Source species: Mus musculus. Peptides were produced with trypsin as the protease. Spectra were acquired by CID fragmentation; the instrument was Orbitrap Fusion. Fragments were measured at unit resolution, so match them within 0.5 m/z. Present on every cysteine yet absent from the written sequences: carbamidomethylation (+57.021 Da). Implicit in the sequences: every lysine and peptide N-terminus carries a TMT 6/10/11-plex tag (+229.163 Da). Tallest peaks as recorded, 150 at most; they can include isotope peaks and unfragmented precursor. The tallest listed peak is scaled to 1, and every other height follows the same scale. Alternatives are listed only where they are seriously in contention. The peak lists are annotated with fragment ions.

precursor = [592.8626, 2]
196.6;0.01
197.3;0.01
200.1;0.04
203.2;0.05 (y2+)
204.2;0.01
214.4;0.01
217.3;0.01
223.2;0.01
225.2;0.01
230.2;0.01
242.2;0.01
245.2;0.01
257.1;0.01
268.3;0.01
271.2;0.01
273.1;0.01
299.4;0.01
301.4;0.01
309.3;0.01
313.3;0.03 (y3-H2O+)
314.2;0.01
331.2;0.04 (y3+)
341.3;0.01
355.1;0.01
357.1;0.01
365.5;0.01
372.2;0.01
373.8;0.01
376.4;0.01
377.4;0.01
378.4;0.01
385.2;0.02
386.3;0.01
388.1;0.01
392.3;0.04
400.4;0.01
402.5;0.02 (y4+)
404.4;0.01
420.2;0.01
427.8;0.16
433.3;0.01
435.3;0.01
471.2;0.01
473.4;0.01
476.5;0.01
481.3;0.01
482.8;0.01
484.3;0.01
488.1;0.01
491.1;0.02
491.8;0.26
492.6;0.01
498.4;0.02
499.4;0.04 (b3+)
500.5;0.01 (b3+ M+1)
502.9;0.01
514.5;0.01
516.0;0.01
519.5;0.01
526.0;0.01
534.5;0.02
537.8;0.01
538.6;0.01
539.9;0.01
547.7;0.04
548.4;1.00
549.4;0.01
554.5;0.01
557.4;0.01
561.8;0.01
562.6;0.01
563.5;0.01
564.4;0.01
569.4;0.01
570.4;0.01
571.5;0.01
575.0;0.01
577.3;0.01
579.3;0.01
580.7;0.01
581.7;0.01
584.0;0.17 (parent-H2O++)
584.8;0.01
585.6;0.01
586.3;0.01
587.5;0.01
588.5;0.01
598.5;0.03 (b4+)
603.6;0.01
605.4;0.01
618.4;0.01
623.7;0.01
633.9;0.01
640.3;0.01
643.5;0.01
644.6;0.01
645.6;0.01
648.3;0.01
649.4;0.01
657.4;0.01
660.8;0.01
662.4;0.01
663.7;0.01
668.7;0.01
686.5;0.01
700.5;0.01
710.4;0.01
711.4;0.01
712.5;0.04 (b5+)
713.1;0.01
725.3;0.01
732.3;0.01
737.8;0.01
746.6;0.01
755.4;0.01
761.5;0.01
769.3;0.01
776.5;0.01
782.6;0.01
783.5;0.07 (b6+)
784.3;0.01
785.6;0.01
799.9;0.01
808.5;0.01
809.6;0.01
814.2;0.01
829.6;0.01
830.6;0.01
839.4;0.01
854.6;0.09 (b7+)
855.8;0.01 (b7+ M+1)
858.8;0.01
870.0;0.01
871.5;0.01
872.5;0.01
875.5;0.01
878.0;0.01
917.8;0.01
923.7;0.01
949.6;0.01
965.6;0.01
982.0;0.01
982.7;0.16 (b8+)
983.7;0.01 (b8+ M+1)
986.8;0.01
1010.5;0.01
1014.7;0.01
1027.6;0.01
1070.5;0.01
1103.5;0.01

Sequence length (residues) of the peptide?
The peptide has 10 residues.

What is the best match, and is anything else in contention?
AVVVNAAQLA
Reliability: 99%
Other candidates: -

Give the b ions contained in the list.
b3, b4, b5, b6, b7 and b8.